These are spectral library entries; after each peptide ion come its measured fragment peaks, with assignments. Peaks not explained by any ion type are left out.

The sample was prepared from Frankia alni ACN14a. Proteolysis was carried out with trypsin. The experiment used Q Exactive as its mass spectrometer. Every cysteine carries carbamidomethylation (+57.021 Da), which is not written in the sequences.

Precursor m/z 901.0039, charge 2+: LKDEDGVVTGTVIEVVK
    (129.102 100.0) = y1-18
    (147.112 17.6) = y1
    (242.187 29.0) = b2
    (246.182 20.3) = y2
    (345.248 13.9) = y3
    (357.211 11.5) = b3
    (401.166 10.2) = internal-EDGV
    (474.294 14.2) = y4
    (486.256 12.7) = b4
    (587.377 12.1) = y5
    (601.285 27.8) = b5
    (686.447 10.2) = y6
    (739.373 11.4) = b7-18
    (757.376 21.0) = b7
    (856.442 18.2) = b8
    (945.570 43.0) = y9
    (1200.725 32.4) = y12
    (1315.762 19.6) = y13
    (1559.810 32.2) = y15
ID confidence: 0.99

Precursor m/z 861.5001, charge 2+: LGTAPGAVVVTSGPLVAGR
    (127.086 3.9) = internal-PG-28
    (145.097 3.4) = internal-TA-28
    (155.082 12.5) = internal-PG
    (171.113 8.4) = b2
    (173.093 6.8) = internal-TA
    (175.119 9.7) = y1
    (201.123 4.5) = internal-VT
    (212.103 9.0) = internal-GTA-18
    (226.119 38.0) = internal-APG
    (228.134 6.2) = internal-GAV
    (230.113 4.0) = internal-GTA
    (232.141 6.9) = y2
    (254.150 31.3) = b3-18
    (272.160 28.8) = b3
    (297.155 6.5) = internal-APGA
    (303.178 18.0) = y3
    (315.204 8.6) = a4
    (325.187 78.9) = b4-18
    (343.198 8.2) = b4
    (402.244 3.6) = y4
    (422.237 3.8) = b5-18
    (424.256 38.4) = internal-PGAVV
    (479.261 7.6) = b6-18
    (523.325 16.2) = internal-PGAVVV
    (550.300 10.5) = b7-18
    (568.310 4.7) = b7
    (612.385 11.0) = y6
    (649.369 13.2) = b8-18
    (667.384 6.5) = b8
    (669.404 29.5) = y7
    (690.404 26.7) = y15(2+)
    (748.437 6.9) = b9-18
    (756.437 35.4) = y8
    (766.442 3.1) = b9
    (857.485 78.8) = y9
    (956.554 88.1) = y10
    (1055.622 95.7) = y11
    (1154.689 44.4) = y12
    (1225.733 12.4) = y13
    (1282.747 20.1) = y14
    (1379.803 100.0) = y15
ID confidence: 0.99

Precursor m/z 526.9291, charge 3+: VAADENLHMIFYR
    (110.072 23.8) = imm. H
    (115.087 12.5) = internal-AA-28
    (120.081 13.1) = imm. F
    (136.076 8.2) = imm. Y
    (143.081 8.1) = internal-AA
    (143.118 100.0) = a2
    (159.076 6.2) = internal-AD-28
    (171.113 63.9) = b2
    (175.119 42.3) = y1
    (187.071 17.2) = internal-AD
    (226.082 5.7) = internal-EN-18
    (244.094 12.1) = internal-EN
    (245.076 11.3) = internal-DE
    (258.108 10.7) = internal-AAD
    (316.113 8.1) = internal-ADE
    (321.156 5.7) = y2-17
    (338.181 13.3) = y2
    (359.118 11.7) = internal-DEN
    (430.156 10.0) = internal-ADEN
    (433.720 35.9) = y6(2+)
    (485.249 36.3) = y3
    (490.260 6.3) = y7(2+)
    (547.285 8.6) = y8(2+)
    (598.336 37.8) = y4
    (602.801 16.1) = y9-18(2+)
    (603.304 18.2) = y9-18(2+) 13C
    (611.806 14.8) = y9(2+)
    (660.808 6.0) = y10-17(2+)
    (669.317 18.5) = y10(2+)
    (696.326 10.3) = b7-17
    (704.838 39.3) = y11(2+)
    (729.376 76.3) = y5
    (731.843 8.5) = y12-17(2+)
    (740.356 26.7) = y12(2+)
    (866.435 98.2) = y6
    (979.517 23.3) = y7
    (1093.560 15.5) = y8
ID confidence: 0.99

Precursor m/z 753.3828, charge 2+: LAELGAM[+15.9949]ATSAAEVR
    (157.134 40.7) = a2
    (171.113 9.7) = internal-LG
    (175.119 33.1) = y1
    (185.129 93.9) = b2
    (201.087 22.4) = internal-AE
    (215.140 11.4) = internal-EL-28
    (219.080 10.1) = internal-AM[+15.9949]
    (242.151 12.2) = internal-LGA
    (243.135 4.6) = internal-EL
    (274.188 34.1) = y2
    (286.176 7.6) = a3
    (314.171 100.0) = b3
    (371.193 11.5) = internal-AELG
    (403.233 5.2) = y3
    (474.270 11.2) = y4
    (476.237 5.0) = y9(2+)
    (545.303 15.3) = y5
    (596.809 14.4) = y12(2+)
    (632.336 38.3) = y6
    (721.392 9.8) = prec-64(2+)
    (733.387 50.3) = y7
    (804.422 72.2) = y8
    (887.458 33.7) = y9-64
    (951.453 29.3) = y9
    (958.497 22.0) = y10-64
    (1015.518 85.9) = y11-64
    (1022.494 27.5) = y10
    (1032.522 5.3) = b11
    (1079.519 84.1) = y11
    (1103.560 5.3) = b12
    (1128.601 15.6) = y12-64
    (1192.613 11.6) = y12
    (1257.649 7.8) = y13-64
ID confidence: 0.99

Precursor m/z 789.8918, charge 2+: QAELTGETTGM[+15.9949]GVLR
    (172.108 33.3) = a2
    (175.119 53.9) = y1
    (182.092 31.1) = b2-18
    (183.076 28.4) = b2-17
    (187.144 51.5) = internal-LT-28
    (197.128 11.9) = internal-LT-18
    (200.103 56.6) = b2
    (215.139 31.9) = internal-LT
    (243.134 11.5) = internal-EL
    (288.119 5.4) = internal-TGE
    (288.203 22.5) = y2
    (311.136 32.8) = b3-18
    (312.117 36.4) = b3-17
    (329.146 79.9) = b3
    (424.219 24.4) = b4-18
    (425.205 13.8) = b4-17
    (442.227 12.5) = b4
    (444.291 12.8) = y4
    (525.268 5.6) = b5-18
    (526.253 28.0) = b5-17
    (584.346 13.7) = y6-64
    (648.353 28.0) = y6
    (685.399 17.5) = y7-64
    (749.394 65.0) = y7
    (780.885 55.4) = prec-18(2+)
    (786.449 34.8) = y8-64
    (850.443 53.6) = y8
    (915.484 13.8) = y9-64
    (972.510 76.1) = y10-64
    (979.481 18.9) = y9
    (1036.510 100.0) = y10
    (1073.559 70.1) = y11-64
    (1119.550 5.8) = y11-18
    (1137.556 83.5) = y11
    (1186.640 31.0) = y12-64
    (1250.640 29.8) = y12
    (1379.679 20.7) = y13
ID confidence: 0.99